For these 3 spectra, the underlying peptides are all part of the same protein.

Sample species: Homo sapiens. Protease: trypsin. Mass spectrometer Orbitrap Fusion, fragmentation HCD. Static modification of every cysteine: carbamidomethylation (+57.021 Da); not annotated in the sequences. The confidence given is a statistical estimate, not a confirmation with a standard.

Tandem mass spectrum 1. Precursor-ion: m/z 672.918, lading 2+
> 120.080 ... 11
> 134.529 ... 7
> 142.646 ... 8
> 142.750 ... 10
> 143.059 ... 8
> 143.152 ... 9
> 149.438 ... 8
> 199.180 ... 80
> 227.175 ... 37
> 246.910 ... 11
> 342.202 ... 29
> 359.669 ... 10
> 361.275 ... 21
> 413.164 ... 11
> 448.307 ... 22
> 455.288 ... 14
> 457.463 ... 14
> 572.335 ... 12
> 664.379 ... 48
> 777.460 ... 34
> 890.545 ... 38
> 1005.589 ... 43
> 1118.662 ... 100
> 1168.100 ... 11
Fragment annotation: y3 = 361.275 | y4 = 448.307 | y6 = 664.379 | y7 = 777.460 | y8 = 890.545 | y9 = 1005.589 | y10 = 1118.662 | b2 = 227.175 | b4 = 455.288 | a2 = 199.180 | internal-ILD = 342.202
Proposed sequence: IILDLISESPIK[Label:2H(4)] (confident)

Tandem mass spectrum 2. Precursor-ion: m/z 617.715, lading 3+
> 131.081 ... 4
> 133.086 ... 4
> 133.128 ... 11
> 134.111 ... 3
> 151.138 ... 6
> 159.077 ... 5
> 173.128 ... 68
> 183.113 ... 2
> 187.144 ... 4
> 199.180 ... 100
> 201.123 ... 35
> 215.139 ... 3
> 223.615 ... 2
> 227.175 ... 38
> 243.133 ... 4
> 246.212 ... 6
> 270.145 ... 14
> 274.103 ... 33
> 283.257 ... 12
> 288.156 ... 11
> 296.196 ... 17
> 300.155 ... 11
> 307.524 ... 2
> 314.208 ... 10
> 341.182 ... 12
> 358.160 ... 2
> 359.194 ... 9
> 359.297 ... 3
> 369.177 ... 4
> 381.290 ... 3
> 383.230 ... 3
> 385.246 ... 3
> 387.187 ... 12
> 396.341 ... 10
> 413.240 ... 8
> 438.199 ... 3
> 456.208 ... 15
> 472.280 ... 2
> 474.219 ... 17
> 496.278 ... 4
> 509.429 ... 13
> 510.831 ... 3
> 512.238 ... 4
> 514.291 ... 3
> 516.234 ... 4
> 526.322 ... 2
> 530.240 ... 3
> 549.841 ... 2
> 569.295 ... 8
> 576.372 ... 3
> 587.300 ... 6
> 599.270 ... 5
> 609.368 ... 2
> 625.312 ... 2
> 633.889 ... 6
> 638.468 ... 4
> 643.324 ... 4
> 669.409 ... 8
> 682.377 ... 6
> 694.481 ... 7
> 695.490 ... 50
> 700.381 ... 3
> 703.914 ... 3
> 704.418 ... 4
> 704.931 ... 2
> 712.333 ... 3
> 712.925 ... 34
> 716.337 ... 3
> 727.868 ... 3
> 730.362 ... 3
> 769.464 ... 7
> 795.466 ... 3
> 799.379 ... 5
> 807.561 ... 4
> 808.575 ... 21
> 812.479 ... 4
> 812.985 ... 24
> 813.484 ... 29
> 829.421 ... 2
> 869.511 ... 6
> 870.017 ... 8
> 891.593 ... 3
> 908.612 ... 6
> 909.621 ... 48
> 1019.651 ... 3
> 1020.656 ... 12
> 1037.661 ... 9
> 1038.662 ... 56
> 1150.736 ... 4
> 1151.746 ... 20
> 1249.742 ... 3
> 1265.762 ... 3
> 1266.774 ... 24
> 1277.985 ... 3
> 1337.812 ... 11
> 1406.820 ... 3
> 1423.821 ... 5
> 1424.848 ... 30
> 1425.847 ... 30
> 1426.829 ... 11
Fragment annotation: y1 = 151.138 | y2 = 283.257 | y3 = 396.341 | y4 = 509.429 | y5 = 638.468 | y6 = 695.490 | y7 = 808.575 | y8 = 909.621 | y9 = 1038.662 | y10 = 1151.746 | y10^2+ = 576.372 | y11 = 1266.774 | y11^2+ = 633.889 | y12 = 1337.812 | y12^2+ = 669.409 | y13 = 1424.848 | y13^2+ = 712.925 | y14^2+ = 769.464 | y15^2+ = 812.985 | b2 = 227.175 | b3 = 314.208 | b7 = 700.381 | y1-18 = 133.128 | y1-17 = 134.111 | y9-18 = 1020.656 | y9-18^2+ = 510.831 | y11-17 = 1249.742 | y13-18 = 1406.820 | y13-18^2+ = 703.914 | y13-17^2+ = 704.418 | b3-18 = 296.196 | b7-18 = 682.377 | b8-18 = 795.466 | a2 = 199.180 | internal-SA-28 = 131.081 | internal-SA = 159.077 | internal-LS-28 = 173.128 | internal-LS-18 = 183.113 | internal-TI-28 = 187.144 | internal-LS = 201.123 | internal-TI = 215.139 | internal-IE = 243.133 | internal-LK[Label:2H(4)] = 246.212 | internal-SIS-18 = 270.145 | internal-SAD = 274.103 | internal-SIS = 288.156 | internal-ADI = 300.155 | internal-DIE = 358.160 | internal-SISA = 359.194 | internal-ILK[Label:2H(4)] = 359.297 | internal-ISAD = 387.187 | internal-IGEI = 413.240 | y15^2+ isotope = 813.484 | y13 isotope = 1425.847
Proposed sequence: ILSISADIETIGEILK[Label:2H(4)]K[Label:2H(4)] (confident)

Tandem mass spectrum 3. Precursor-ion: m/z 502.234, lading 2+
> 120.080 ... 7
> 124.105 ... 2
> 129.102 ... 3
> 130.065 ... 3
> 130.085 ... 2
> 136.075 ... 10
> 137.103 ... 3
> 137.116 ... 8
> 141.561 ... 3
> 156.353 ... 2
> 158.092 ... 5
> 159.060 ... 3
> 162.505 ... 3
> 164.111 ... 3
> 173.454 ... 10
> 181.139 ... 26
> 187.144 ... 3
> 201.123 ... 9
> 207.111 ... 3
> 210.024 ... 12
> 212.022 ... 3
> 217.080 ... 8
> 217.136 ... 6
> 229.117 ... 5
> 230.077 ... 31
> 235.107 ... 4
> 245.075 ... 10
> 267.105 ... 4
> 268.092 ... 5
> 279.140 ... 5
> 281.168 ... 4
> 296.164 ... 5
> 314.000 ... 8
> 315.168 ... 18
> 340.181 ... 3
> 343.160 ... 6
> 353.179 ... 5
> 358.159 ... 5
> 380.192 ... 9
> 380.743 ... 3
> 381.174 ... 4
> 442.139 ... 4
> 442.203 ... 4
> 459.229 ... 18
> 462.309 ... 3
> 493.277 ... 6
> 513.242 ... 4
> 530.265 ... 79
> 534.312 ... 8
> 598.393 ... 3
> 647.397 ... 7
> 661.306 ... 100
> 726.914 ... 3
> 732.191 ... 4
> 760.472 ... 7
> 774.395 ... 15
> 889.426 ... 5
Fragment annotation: y1 = 181.139 | y2 = 296.164 | y3 = 459.229 | y4 = 530.265 | y5 = 661.306 | y6 = 774.395 | y7 = 889.426 | b3 = 230.077 | b4 = 343.160 | y1-17 = 164.111 | y2-17 = 279.140 | y3-17 = 442.203 | y4-17 = 513.242 | a4 = 315.168 | internal-DL-28 = 201.123 | internal-AY-28 = 207.111 | internal-DL = 229.117 | internal-AY = 235.107 | imm(Y) = 136.075
Proposed sequence: GGDLMAYDR[Label:13C(6)] (confident)

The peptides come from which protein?
Heterogeneous nuclear ribonucleoprotein K (HNRNPK, P61978).

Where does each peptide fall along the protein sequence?
ILSISADIETIGEILKK (87-103), IILDLISESPIK (208-219), GGDLMAYDR (317-325).

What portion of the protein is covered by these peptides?
The sequence coverage is 38 of 463 residues, equal to 8%.